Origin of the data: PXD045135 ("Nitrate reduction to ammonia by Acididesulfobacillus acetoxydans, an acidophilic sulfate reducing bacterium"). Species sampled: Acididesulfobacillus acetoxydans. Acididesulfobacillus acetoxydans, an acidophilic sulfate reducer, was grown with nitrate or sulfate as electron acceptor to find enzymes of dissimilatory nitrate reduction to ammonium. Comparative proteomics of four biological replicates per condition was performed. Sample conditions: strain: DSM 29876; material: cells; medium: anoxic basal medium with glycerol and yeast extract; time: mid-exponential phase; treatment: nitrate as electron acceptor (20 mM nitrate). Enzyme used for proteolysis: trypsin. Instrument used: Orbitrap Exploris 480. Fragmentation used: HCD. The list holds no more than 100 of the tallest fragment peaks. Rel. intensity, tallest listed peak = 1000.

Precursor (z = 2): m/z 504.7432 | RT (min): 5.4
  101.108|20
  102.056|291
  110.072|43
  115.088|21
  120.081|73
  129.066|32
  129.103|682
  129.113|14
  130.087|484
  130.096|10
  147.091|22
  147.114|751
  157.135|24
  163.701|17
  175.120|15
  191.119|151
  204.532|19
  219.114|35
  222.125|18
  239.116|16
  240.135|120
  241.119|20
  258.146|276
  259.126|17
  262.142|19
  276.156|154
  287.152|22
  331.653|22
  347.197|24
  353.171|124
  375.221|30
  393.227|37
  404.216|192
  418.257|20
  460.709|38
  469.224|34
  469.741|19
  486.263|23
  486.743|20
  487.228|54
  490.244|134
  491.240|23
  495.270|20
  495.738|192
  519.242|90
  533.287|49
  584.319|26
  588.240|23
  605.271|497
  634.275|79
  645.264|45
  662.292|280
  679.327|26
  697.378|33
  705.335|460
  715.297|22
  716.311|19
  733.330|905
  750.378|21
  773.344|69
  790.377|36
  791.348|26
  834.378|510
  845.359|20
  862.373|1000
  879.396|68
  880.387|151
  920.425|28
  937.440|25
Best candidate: AFRDDGAEK - high, 99%
Molecular formula: C42H65N13O16 | Matched intensity: 86% | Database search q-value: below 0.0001 | Protein match: Acetylglutamate kinase (argB, A0A8S0XVE9) | Residues: 2-10 | Taxon: Acididesulfobacillus acetoxydans | Order taken from the database: none
Fragment annotation: 147.114 [y1] | 276.156 [y2] | 347.197 [y3] | 404.216 [y4] | 519.242 [y5] | 634.275 [y6] | 790.377 [y7] | 937.440 [y8] | 469.224 [y8(2+)] | 219.114 [b2] | 375.221 [b3] | 490.244 [b4] | 605.271 [b5] | 662.292 [b6] | 331.653 [b6(2+)] | 733.330 [b7] | 862.373 [b8] | 129.103 [y1-H2O] | 130.087 [y1-NH3] | 258.146 [y2-H2O] | 773.344 [y7-NH3] | 460.709 [y8-NH3(2+)] | 588.240 [b5-NH3] | 645.264 [b6-NH3] | 716.311 [b7-NH3] | 191.119 [a2] | 705.335 [a7] | 834.378 [a8] | 495.738 [prec-H2O(2+)] | 129.066 [GA internal] | 101.108 [immonium K] | 102.056 [immonium E] | 120.081 [immonium F] | 129.113 [immonium R]